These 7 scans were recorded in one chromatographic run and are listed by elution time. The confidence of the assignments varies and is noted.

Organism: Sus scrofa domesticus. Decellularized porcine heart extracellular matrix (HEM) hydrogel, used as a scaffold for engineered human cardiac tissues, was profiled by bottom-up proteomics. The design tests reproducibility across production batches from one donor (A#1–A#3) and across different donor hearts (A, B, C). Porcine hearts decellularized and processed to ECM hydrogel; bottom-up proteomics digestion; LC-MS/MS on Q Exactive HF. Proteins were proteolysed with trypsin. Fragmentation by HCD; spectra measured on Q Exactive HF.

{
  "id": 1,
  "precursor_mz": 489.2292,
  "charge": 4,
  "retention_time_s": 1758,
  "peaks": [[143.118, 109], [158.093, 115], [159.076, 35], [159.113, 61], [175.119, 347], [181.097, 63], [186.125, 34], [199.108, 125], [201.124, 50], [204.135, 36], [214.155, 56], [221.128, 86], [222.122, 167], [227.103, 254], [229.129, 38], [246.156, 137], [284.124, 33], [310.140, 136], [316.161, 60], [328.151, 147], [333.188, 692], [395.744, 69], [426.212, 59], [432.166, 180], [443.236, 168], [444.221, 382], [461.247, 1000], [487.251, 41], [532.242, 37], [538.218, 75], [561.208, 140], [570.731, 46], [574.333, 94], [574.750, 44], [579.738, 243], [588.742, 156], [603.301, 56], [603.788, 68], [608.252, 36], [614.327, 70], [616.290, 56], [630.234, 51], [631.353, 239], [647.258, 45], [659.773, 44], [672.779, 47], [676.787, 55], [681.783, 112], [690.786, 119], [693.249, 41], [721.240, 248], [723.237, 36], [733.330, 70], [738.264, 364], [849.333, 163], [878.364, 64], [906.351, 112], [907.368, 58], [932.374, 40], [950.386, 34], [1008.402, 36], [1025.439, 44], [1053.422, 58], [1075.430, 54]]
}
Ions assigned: 175.119 y1; 246.156 y2; 333.188 y3; 461.247 y4; 574.333 y5; 631.353 y6; 432.166 b3; 561.208 b4; 721.240 b5; 849.333 b6; 1075.430 b8; 538.218 b8 2+; 588.742 b9 2+; 690.786 b11 2+; 158.093 y1-NH3; 229.129 y2-NH3; 316.161 y3-NH3; 443.236 y4-H2O; 444.221 y4-NH3; 222.122 y4-H2O 2+; 614.327 y6-NH3; 579.738 b9-H2O 2+; 681.783 b11-H2O 2+; 693.249 a5; 159.076 internal SA; 199.108 internal PE-CO; 227.103 internal PE; 310.140 internal PET-H2O; 328.151 internal PET; 532.242 internal PETFG
Putative peptide: RC(cam)DEC(cam)KPETFGLQSAR
Confidence: almost certain
Matched intensity: 73%
Neutral mass: 1952.888 Da

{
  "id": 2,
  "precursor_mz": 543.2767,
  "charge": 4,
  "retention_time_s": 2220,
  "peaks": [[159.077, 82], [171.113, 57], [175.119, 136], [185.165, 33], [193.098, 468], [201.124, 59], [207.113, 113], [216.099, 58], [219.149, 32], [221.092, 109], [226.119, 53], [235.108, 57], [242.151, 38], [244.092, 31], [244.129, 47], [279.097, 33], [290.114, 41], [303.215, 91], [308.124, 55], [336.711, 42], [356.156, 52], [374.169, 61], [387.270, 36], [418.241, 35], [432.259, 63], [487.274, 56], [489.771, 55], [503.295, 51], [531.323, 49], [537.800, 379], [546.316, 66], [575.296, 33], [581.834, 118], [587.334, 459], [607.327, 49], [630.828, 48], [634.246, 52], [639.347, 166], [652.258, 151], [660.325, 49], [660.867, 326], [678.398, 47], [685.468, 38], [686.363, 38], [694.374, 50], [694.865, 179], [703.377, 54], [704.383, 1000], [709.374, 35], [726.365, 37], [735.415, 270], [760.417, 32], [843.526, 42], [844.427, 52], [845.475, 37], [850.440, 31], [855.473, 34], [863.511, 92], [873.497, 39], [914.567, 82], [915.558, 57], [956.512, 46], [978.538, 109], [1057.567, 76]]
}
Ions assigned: 303.215 y2; 418.241 y3; 531.323 y4; 678.398 y5; 735.415 y6; 863.511 y7; 432.259 y7 2+; 978.538 y8; 489.771 y8 2+; 546.316 y9 2+; 581.834 y10 2+; 639.347 y11 2+; 703.377 y12 2+; 159.077 b2; 374.169 b4; 652.258 b6; 537.800 y9-NH3 2+; 630.828 y11-NH3 2+; 694.374 y12-H2O 2+; 694.865 y12-NH3 2+; 356.156 b4-H2O; 634.246 b6-H2O
Putative peptide: TGSQYDIQDAIDKGFIDRK
Confidence: almost certain
Matched intensity: 35%
Neutral mass: 2169.078 Da

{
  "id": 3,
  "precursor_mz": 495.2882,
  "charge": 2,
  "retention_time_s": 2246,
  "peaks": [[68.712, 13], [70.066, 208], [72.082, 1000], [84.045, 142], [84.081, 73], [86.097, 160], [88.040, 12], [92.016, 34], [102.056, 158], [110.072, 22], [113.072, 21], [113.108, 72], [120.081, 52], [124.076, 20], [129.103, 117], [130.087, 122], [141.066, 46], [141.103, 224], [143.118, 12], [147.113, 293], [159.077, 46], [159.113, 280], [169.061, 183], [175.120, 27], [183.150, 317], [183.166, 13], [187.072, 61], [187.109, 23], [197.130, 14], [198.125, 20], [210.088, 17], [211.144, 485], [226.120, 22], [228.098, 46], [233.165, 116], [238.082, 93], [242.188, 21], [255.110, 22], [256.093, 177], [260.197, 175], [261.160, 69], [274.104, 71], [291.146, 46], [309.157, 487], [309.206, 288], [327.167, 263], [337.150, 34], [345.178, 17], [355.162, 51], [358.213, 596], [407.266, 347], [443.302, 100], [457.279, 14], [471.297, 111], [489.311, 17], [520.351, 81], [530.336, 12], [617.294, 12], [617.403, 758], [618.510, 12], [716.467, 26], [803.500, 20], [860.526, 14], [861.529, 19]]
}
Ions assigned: 147.113 y1; 260.197 y2; 407.266 y3; 520.351 y4; 617.403 y5; 309.206 y5 2+; 716.467 y6; 803.500 y7; 860.526 y8; 187.072 b2; 274.104 b3; 129.103 y1-H2O; 130.087 y1-NH3; 242.188 y2-H2O; 169.061 b2-H2O; 256.093 b3-H2O; 355.162 b4-H2O; 102.056 a1; 159.077 a2; 159.113 internal SV-CO; 183.150 internal PI-CO; 187.109 internal SV; 197.130 internal VP; 211.144 internal PI; 233.165 internal IF-CO; 261.160 internal IF; 358.213 internal PIF; 457.279 internal VPIF; 471.297 internal PIFI; 70.066 immonium P; 72.082 immonium V; 84.045 immonium E-H2O; 84.081 immonium K-NH3; 86.097 immonium L/I; 120.081 immonium F
Putative peptide: EGSVPIFIK
Confidence: almost certain
Matched intensity: 79%
Neutral mass: 988.562 Da

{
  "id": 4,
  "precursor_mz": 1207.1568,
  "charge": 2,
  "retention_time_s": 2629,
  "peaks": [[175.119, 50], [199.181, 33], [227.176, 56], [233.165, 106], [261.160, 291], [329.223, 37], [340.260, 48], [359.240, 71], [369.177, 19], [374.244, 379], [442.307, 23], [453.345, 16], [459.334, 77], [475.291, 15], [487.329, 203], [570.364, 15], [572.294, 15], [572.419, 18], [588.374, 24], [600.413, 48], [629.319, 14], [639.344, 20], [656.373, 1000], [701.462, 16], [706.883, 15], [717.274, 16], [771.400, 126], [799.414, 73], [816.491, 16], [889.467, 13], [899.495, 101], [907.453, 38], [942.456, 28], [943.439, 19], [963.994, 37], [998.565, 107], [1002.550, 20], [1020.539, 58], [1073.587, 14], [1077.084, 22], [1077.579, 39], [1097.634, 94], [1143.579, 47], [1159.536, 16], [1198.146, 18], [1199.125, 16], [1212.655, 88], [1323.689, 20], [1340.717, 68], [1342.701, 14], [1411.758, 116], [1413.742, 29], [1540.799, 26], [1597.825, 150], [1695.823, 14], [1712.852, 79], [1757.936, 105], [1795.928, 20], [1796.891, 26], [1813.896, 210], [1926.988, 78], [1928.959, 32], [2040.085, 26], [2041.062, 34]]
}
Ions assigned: 175.119 y1; 359.240 y3; 656.373 y6; 771.400 y7; 899.495 y8; 998.565 y9; 1097.634 y10; 1212.655 y11; 1340.717 y12; 1411.758 y13; 1540.799 y14; 1597.825 y15; 799.414 y15 2+; 1712.852 y16; 1813.896 y17; 907.453 y17 2+; 1926.988 y18; 963.994 y18 2+; 1020.539 y19 2+; 1077.084 y20 2+; 261.160 b2; 374.244 b3; 487.329 b4; 600.413 b5; 701.462 b6; 816.491 b7; 1002.550 b9; 1073.587 b10; 1757.936 b16; 639.344 y6-NH3; 1323.689 y12-NH3; 1695.823 y16-NH3; 233.165 a2; 459.334 a4; 572.419 a5; 1198.146 prec-H2O 2+; 199.181 internal LI-CO; 227.176 internal LI; 340.260 internal LIL; 369.177 internal PAEA; 453.345 internal LILI; 1077.579 y20 2+ isotope
Putative peptide: FLILITDGEAQDVVKDPAEALR
Confidence: almost certain
Matched intensity: 89%
Neutral mass: 2412.299 Da

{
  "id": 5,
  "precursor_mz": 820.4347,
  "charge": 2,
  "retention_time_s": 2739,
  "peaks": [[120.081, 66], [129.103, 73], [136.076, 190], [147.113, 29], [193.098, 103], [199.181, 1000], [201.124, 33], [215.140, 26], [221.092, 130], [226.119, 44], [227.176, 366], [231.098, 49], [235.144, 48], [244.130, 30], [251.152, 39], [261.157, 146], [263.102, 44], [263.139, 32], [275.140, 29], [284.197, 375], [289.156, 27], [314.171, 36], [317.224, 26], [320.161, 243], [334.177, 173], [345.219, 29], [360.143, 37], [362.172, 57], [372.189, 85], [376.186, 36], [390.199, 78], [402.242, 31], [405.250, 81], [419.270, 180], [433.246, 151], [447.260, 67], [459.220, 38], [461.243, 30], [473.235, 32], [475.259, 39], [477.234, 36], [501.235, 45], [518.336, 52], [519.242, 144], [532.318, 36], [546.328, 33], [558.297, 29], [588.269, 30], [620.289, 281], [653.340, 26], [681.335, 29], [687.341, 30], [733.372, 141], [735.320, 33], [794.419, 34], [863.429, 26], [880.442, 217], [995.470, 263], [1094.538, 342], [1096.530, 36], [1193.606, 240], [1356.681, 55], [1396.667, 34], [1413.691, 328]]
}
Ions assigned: 147.113 y1; 261.157 y2; 390.199 y3; 519.242 y4; 620.289 y5; 733.372 y6; 880.442 y7; 995.470 y8; 1094.538 y9; 1193.606 y10; 1356.681 y11; 1413.691 y12; 227.176 b2; 284.197 b3; 447.260 b4; 546.328 b5; 129.103 y1-H2O; 244.130 y2-NH3; 372.189 y3-H2O; 501.235 y4-H2O; 1396.667 y12-NH3; 199.181 a2; 518.336 a5; 193.098 internal GY-CO; 215.140 internal LT; 221.092 internal GY; 231.098 internal TE; 235.144 internal YV-CO; 263.102 internal DF; 263.139 internal YV; 314.171 internal VVD; 320.161 internal GYV; 334.177 internal IGY; 360.143 internal TEE; 362.172 internal VDF; 376.186 internal DFL; 433.246 internal IGYV; 461.243 internal VVDF; 475.259 internal VDFL; 477.234 internal YVVD; 120.081 immonium F; 136.076 immonium Y
Putative peptide: IIGYVVDFLTEENK
Confidence: almost certain
Matched intensity: 87%
Neutral mass: 1638.855 Da

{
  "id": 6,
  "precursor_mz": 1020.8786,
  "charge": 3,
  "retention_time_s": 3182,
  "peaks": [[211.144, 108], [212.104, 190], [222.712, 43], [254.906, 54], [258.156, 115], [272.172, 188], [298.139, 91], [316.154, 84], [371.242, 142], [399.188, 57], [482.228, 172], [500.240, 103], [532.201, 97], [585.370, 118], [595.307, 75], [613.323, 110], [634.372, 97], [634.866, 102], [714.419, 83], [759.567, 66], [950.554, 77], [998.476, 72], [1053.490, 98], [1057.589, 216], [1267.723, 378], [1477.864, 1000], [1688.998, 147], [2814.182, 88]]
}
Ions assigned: 272.172 y2; 371.242 y3; 585.370 y5; 714.419 y6; 1057.589 y9; 1267.723 y11; 634.372 y11 2+; 1477.864 y13; 316.154 b3; 298.139 b3-H2O; 399.188 b4-H2O; 500.240 b5-H2O; 613.323 b6-H2O; 211.144 internal PL; 212.104 internal PN
Putative peptide: DSLTTIDSSNQPNPLPLPLTEIETLVPR
Confidence: highly likely
Matched intensity: 71%
Neutral mass: 3059.614 Da

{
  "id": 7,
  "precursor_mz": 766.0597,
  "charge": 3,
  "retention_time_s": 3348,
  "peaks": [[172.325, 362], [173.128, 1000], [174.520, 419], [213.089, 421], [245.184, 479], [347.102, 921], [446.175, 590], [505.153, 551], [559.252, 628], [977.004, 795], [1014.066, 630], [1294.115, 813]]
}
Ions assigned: 245.184 y2; 347.102 b3; 446.175 b4; 559.252 b5
Putative peptide: C(cam)GEVLPDIDTLLIHVTDC(cam)II
Confidence: about even
Neutral mass: 2295.157 Da